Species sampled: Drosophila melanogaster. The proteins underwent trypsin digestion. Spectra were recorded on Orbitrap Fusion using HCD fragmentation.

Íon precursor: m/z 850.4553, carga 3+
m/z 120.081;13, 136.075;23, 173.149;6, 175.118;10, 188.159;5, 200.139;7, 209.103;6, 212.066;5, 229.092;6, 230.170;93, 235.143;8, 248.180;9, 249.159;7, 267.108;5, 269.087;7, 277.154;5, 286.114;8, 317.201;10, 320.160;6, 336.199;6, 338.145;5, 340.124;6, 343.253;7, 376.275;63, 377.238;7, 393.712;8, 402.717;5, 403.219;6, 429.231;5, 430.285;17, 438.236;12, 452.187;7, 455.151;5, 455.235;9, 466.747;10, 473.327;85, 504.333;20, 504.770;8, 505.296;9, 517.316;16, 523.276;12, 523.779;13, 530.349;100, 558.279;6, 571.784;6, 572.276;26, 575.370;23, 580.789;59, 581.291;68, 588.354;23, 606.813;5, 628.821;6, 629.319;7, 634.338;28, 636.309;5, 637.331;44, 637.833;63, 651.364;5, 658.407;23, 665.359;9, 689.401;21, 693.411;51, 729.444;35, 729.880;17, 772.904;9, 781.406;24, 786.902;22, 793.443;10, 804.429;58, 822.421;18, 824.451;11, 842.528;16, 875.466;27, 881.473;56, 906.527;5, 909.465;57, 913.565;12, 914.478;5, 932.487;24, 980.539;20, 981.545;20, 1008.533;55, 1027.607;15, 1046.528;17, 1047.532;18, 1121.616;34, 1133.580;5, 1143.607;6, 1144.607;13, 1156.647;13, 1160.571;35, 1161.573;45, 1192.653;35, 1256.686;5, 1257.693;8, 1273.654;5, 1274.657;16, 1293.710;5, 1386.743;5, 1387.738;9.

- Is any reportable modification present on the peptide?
  Modified: yes (a TMT 6/10/11-plex tag on the N-terminus, oxidation on M15 and a TMT 6/10/11-plex tag on K18).

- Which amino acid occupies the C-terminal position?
  It is lysine (K).

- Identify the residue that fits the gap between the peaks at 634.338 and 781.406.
  With a residue mass of 147.068, phenylalanine (F) matches the gap of 147.068.

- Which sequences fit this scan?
  [TMT6plex]-FQEFQVIAHENALAM[Oxidation]AQK[TMT6plex]
Assignment confidence: very strong

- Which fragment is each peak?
  120.08 Imm-F
230.17 intact tag
338.15 int(AHE)
376.28 y1
377.24 b1
452.19 int(AHEN)
504.33 y2
505.30 b2
575.37 y3
634.34 b3
658.41 y4-CH4SO
665.36 b9^2
729.44 y5-CH4SO
729.88 b10^2
781.41 b4
786.90 b11^2
793.44 y5
822.42 b12^2
842.53 y6-CH4SO
881.47 a5
906.53 y6
909.47 b5
913.57 y7-CH4SO
914.48 b14^2
980.54 a6
981.55 a6+i
1008.53 b6
1027.61 y8-CH4SO
1121.62 b7
1156.65 y9-CH4SO
1192.65 b8
1293.71 y10-CH4SO

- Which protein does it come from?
  Mitochondrial import inner membrane translocase subunit Tim9 (Tim9a, Q9VYD7), residues 74 to 91.

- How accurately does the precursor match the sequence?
  The m/z should be 850.4577 in theory, so the error is -2.9 ppm.

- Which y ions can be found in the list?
  y1, y2, y3, y5 and y6.